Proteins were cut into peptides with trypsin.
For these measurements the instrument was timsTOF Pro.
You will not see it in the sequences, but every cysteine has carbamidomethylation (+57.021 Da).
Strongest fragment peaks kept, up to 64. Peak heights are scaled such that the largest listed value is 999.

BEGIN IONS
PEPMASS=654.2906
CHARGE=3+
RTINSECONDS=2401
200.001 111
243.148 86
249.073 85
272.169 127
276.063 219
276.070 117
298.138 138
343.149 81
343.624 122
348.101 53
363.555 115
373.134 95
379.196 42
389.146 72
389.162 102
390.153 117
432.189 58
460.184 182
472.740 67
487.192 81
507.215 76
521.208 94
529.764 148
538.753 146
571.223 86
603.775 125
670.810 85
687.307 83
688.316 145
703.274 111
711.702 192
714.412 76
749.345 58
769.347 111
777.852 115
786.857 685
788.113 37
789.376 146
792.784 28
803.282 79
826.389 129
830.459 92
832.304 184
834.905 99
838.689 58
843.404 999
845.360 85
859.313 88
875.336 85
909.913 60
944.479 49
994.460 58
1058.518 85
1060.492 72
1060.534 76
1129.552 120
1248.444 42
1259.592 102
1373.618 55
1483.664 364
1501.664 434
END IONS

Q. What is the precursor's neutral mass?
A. 1959.850 Da, where the mass equals 3 times (m/z − 1.00728).

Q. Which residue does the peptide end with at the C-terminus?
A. K, lysine.

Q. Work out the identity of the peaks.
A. 714.41 is y5, 944.48 is y7, 472.74 is y7++, 1058.52 is y8, 529.76 is y8++, 1129.55 is y9, 1373.62 is y11, 687.31 is y11++, 1501.66 is y12, 786.86 is y13++, 843.40 is y14++, 276.06 is b2, 389.15 is b3, 460.18 is b4, 703.27 is b6, 832.30 is b7, 1483.66 is y12-H2O, 777.85 is y13-H2O++, 834.91 is y14-NH3++, 571.22 is b5-NH3, 432.19 is a4, 373.13 is int(QDE)

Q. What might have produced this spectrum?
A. N(+0.98)CLAQDEANDDLYYKK (99%)

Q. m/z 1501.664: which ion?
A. The peak at m/z 1501.664 is assigned to y12, which represents the last 12 residues (QDEANDDLYYKK), charge 1+.

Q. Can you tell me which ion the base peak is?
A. The m/z 843.404 peak is y14++, meaning the last 14 residues (LAQDEANDDLYYKK), charge 2+.

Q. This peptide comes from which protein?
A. Quinol:cytochrome C oxidoreductase (BKM63_09195, A0A1J7BWI5), residues 227 to 242 (not unique: other genes encoding it, 1).